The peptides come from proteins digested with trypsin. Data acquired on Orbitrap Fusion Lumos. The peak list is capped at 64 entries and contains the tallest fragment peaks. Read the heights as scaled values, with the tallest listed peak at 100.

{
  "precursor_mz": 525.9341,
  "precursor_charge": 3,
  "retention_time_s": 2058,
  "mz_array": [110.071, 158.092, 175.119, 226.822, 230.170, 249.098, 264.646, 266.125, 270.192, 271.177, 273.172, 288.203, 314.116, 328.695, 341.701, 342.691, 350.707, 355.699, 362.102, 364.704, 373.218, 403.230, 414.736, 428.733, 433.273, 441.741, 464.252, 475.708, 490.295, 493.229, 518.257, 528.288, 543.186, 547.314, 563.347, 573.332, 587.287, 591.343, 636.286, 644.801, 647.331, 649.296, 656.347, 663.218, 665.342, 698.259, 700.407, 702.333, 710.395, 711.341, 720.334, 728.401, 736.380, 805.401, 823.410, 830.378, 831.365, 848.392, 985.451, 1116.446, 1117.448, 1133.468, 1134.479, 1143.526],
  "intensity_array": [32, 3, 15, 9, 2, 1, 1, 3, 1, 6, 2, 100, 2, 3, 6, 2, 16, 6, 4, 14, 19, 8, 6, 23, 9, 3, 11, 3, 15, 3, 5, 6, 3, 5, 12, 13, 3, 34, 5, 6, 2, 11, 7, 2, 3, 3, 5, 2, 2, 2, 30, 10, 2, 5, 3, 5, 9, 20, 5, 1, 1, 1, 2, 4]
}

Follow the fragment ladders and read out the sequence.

The precursor m/z of 525.9341 at charge 3+ translates to a neutral mass of 1574.780 Da.

y-ion series, C-terminus onward, starting at 19.018 (water plus a proton):
y1 175.119: +156.101 = R
y2 288.203: +113.084 = L/I
y3 403.230: +115.027 = D
y4 518.257: +115.027 = D
y5 649.296: +131.039 = M
y6 720.334: +71.038 = A
y7 848.392: +128.058 = Q
y8 985.451: +137.059 = H
y10 1143.526: +158.075 = a gap that could be A + S, or G + T
How far from the last y ion to MH+? 432.26 = Q with the terminal +304.21

b series from the N-terminal end, starting value H+ (1.007):
b1 433.273: +432.266 = Q with the terminal +304.21
b2 490.295: +57.022 = G
b3 591.343: +101.048 = T
b4 728.401: +137.058 = H

The peptide comes out as [TMTpro]-QGTHQAMDDIR, calculated mass 1574.780 Da. The steps do not tell L from I, so the letters chosen there are not shown by the ladders.

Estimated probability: 99%
Peak identities: 175.12 (y1+) | 288.20 (y2+) | 403.23 (y3+) | 518.26 (y4+) | 649.30 (y5+) | 720.33 (y6+) | 848.39 (y7+) | 985.45 (y8+) | 493.23 (y8++) | 1143.53 (y10+) | 433.27 (b1+) | 490.30 (b2+) | 591.34 (b3+) | 728.40 (b4+) | 364.70 (b4++) | 428.73 (b5++) | 464.25 (b6++) | 587.29 (b8++) | 644.80 (b9++) | 158.09 (y1-NH3+) | 270.19 (y2-H2O+) | 271.18 (y2-NH3+) | 830.38 (y7-H2O+) | 831.37 (y7-NH3+) | 573.33 (b3-H2O+) | 710.40 (b4-H2O+) | 355.70 (b4-H2O++) | 636.29 (b9-NH3++) | 563.35 (a3+) | 700.41 (a4+) | 266.13 (int. HQ) | 362.10 (int. MDD) | 110.07 (imm. H)